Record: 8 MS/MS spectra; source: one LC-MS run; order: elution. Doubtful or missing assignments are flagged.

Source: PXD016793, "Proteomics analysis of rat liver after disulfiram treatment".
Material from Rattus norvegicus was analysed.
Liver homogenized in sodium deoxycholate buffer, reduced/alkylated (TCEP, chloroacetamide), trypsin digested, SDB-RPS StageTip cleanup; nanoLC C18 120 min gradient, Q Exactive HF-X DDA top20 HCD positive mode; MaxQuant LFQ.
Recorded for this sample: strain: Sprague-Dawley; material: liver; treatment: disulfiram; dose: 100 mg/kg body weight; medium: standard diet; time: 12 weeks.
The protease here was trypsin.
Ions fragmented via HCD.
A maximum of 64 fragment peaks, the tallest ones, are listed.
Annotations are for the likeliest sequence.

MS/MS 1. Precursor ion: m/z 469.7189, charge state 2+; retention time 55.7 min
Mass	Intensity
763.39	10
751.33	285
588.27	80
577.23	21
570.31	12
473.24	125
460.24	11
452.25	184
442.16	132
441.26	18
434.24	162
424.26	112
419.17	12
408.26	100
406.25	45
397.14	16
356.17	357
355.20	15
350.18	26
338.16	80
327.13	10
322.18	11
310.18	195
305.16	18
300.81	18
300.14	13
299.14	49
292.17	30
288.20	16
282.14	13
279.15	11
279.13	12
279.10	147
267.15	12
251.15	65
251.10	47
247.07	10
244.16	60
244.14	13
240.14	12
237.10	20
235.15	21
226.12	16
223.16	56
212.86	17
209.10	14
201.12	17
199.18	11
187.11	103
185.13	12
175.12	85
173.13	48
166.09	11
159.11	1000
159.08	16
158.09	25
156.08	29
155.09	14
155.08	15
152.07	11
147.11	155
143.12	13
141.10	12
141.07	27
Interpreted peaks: 147.11 = y1 +K, 310.18 = y2 +Y, 473.24 = y3 +Y, 588.27 = y4 +D, 751.33 = y5 +Y, 187.11 = b2 +SV, 292.17 = y2-H2O, 159.11 = a2, 251.10 = internal YD-CO, 279.10 = internal YD, 299.14 = internal YY-CO, 327.13 = internal YY, 442.16 = internal YDY
Peptide matches: {"SVYDYYK as its M+1 isotope": 0.98}
Chemical formula: C45H60N8O14; Source protein: 2-Hydroxyacid oxidase 1 (Hao1, B0BNF9); Measured neutral mass: 937.423 Da (M+1 peak)

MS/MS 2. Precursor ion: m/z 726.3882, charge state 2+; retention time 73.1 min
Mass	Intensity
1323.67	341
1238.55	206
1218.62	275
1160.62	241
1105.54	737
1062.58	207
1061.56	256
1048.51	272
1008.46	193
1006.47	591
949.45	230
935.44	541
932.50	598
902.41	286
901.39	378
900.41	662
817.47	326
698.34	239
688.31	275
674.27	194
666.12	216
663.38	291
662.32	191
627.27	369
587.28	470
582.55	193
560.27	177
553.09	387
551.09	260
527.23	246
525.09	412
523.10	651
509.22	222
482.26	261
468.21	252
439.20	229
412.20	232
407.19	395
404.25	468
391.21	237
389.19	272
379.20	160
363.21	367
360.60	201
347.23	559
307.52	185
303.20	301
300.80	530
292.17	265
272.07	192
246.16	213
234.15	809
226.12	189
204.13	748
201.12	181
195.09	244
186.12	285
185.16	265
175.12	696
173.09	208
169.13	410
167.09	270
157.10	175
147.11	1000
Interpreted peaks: 147.11 = y1 +K, 204.13 = y2 +G, 303.20 = y3 +V, 404.25 = y4 +T, 817.47 = y8, 932.50 = y9 +N[Deamidated], 1160.62 = y11 +DI, 1323.67 = y12 +Y, 292.17 = b2 +KY, 407.19 = b3 +D, 949.45 = b8, 1048.51 = b9 +V, 186.12 = y2-H2O, 389.19 = b3-H2O, 379.20 = a3
Peptide matches: {"KYDIN[Deamidated]TVNVTVGK": 0.90, "KYDINTVN[Deamidated]VTVGK": 0.05}
Chemical formula: C64H106N16O22; Measured neutral mass: 1450.762 Da

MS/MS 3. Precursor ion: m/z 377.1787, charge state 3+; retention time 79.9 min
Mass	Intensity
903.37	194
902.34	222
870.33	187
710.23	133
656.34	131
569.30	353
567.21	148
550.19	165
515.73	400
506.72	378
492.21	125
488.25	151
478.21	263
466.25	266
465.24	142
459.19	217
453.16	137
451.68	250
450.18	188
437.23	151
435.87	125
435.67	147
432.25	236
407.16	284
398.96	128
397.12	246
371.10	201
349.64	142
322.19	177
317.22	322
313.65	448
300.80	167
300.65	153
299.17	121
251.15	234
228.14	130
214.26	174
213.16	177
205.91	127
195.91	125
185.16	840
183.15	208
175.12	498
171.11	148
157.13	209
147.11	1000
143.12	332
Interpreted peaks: 147.11 = y1 +K, 317.22 = y3 +GL, 432.25 = y4 +D, 459.19 = y8^2, 515.73 = y9^2 +I, 213.16 = b2 +VI, 870.33 = b8, 567.21 = y5-H2O, 450.18 = y8-H2O^2, 506.72 = y9-H2O^2, 185.16 = a2, 299.17 = internal INA
Peptide matches: {"VINAFDDGLK plus a calcium ion in place of two protons (+37.947 Da), site not determined": 0.90}
Measured neutral mass: 1128.514 Da

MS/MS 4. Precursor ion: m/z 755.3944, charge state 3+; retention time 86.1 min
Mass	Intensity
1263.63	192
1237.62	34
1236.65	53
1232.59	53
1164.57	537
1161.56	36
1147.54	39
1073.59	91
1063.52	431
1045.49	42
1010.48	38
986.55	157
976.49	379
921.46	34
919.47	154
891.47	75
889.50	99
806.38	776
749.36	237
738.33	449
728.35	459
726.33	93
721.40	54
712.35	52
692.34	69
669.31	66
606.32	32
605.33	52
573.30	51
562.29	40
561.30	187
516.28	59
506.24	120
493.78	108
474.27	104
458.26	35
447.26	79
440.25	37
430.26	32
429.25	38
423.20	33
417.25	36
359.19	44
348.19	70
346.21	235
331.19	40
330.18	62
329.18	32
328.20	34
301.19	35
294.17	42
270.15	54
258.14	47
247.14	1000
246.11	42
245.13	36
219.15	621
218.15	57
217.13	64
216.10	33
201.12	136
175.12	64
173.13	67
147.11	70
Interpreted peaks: 175.12 = y1 +R, 721.40 = y6, 889.50 = y8 +PA, 986.55 = y9 +P, 493.78 = y9^2, 1073.59 = y10 +S, 1236.65 = y11 +Y, 423.20 = b4, 891.47 = b9, 728.35 = b14-NH3^2, 201.12 = a2, 258.14 = a3
Peptide matches: {"LN[Deamidated]GHLANVAHYSPPAPHLQAR": 0.75}
Measured neutral mass: 2263.161 Da

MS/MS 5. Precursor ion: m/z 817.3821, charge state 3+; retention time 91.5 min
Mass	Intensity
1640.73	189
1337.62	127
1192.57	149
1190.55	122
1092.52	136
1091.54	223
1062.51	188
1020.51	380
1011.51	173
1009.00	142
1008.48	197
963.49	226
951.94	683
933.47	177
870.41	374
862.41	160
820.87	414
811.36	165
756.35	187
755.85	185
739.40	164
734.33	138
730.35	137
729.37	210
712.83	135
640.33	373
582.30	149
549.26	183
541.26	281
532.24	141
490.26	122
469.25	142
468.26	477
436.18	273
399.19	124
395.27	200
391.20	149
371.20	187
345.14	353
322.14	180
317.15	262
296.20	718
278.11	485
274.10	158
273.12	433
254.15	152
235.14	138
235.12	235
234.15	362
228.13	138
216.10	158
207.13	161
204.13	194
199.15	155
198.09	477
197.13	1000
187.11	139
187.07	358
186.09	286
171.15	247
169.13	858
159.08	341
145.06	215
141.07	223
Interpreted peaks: 712.83 = y11^2, 187.07 = b2 +EG, 756.35 = b13^2, 1640.73 = b14 +E, 820.87 = b14^2, 870.41 = b15^2 +V, 951.94 = b16^2 +Y, 159.08 = a2
Peptide matches: {"EGKRLSC[Carbamidomethyl]PPNC[Carbamidomethyl]PDEVYQLMR as its M+1 isotope": 0.15, "EGKRLSC[Carbamidomethyl]PPNC[Carbamidomethyl]PDEVYQ[Deamidated]LMR": 0.10}
Measured neutral mass: 2449.124 Da (M+1 peak)

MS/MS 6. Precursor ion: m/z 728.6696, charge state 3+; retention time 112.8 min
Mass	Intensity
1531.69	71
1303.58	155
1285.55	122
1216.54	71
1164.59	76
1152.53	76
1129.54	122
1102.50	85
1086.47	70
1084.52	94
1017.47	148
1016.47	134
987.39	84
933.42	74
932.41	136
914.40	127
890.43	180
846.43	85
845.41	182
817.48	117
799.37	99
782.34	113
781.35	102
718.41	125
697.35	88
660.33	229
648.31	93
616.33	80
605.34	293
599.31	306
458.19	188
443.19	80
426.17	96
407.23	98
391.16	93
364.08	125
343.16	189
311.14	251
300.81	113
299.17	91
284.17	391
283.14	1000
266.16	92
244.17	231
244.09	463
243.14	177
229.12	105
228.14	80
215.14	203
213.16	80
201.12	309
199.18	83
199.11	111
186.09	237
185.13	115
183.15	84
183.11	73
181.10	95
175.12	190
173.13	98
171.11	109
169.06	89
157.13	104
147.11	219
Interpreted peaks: 147.11 = y1 +K, 284.17 = y2 +H, 599.31 = y5 +SLD, 932.41 = y7 +DW[Dioxidation], 1102.50 = y9 +GL, 1216.54 = y10 +N, 1303.58 = y11 +S, 1531.69 = y13 +DI, 311.14 = b2 +YF, 426.17 = b3 +D, 266.16 = y2-H2O, 799.37 = y6-H2O, 914.40 = y7-H2O, 458.19 = y7-NH3^2, 1084.52 = y9-H2O, 283.14 = a2, 343.16 = internal DQV, 391.16 = internal FDQ
Peptide matches: {"YFDQVDISNGLDW[Dioxidation]SLDHK": 0.90}
Chemical formula: C97H138N24O34; Source protein: Regucalcin (Rgn, Q03336); Measured neutral mass: 2182.987 Da

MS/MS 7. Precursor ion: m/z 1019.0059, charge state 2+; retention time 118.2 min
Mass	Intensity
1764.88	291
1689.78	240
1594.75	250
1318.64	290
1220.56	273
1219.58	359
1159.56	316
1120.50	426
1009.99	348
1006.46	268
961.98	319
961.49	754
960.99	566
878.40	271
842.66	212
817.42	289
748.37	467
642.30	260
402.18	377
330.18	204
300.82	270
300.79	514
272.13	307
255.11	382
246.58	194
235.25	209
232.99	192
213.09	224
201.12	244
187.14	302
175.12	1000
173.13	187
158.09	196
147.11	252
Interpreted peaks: 175.12 = y1 +R, 748.37 = y7, 1006.46 = y9 +EE, 1120.50 = y10 +N, 1219.58 = y11 +V, 1318.64 = y12 +V, 1764.88 = y15 +FWL, 960.99 = y16^2 +R, 272.13 = b2 +DR, 817.42 = b6, 1689.78 = b14, 158.09 = y1-NH3, 330.18 = y3-NH3, 255.11 = b2-NH3, 402.18 = b3-NH3, 1009.99 = prec-NH3^2, 173.13 = internal VT-CO, 201.12 = internal VT, 961.49 = y16^2+i
Peptide matches: {"DRFWLVVNEEGNMVTAR as its M+1 isotope": 0.99}
Chemical formula: C89H138N26O27S; Source protein: RCG20363, isoform CRA_a (Mtarc1, A6JGP5); Measured neutral mass: 2035.997 Da (M+1 peak)

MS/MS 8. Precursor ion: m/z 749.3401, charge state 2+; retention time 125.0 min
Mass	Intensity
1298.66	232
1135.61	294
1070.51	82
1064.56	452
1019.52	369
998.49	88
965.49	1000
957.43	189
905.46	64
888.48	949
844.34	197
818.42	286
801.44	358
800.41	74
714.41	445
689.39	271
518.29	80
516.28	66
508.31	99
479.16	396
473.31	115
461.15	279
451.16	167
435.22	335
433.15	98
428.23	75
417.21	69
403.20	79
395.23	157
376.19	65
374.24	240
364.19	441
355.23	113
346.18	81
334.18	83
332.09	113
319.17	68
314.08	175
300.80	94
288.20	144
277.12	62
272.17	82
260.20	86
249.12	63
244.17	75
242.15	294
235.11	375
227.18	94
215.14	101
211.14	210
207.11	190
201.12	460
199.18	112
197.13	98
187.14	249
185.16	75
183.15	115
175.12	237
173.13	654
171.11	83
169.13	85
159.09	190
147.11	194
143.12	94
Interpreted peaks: 175.12 = y1 +R, 288.20 = y2 +L, 518.29 = y4 +TE, 714.41 = y6 +PV, 801.44 = y7 +S, 888.48 = y8 +S, 1019.52 = y9 +M, 332.09 = b3 +C[Pyro-carbamidomethyl]ST, 479.16 = b4 +F, 314.08 = b3-H2O, 461.15 = b4-H2O, 451.16 = a4
Peptide matches: {"C[Pyro-carbamidomethyl]STFMSSPVTELR": 0.70}
Measured neutral mass: 1496.666 Da